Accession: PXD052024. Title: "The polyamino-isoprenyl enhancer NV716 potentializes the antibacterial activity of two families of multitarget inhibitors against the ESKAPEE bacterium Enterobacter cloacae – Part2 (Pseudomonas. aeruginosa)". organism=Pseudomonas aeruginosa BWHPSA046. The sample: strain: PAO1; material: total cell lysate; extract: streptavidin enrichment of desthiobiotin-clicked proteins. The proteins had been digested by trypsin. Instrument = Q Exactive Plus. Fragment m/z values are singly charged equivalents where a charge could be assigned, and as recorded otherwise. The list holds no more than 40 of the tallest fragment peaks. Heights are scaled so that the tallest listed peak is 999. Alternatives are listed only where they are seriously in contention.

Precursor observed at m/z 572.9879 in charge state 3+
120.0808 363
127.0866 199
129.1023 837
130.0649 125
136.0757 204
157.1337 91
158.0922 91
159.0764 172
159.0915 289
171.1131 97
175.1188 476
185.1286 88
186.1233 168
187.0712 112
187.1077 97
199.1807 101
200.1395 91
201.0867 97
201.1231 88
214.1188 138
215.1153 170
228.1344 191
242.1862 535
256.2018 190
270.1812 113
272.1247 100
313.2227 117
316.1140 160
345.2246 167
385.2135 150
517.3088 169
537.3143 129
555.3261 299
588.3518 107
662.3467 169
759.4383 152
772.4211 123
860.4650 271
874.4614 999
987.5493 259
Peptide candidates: {"KITADSVGLGLTSE(+57.02)LR": 0.30}
Measured neutral mass: 1715.942 Da
Identified fragments:
158.0922,y1-NH3
175.1188,y1
242.1862,b2
662.3467,y5
772.4211,b8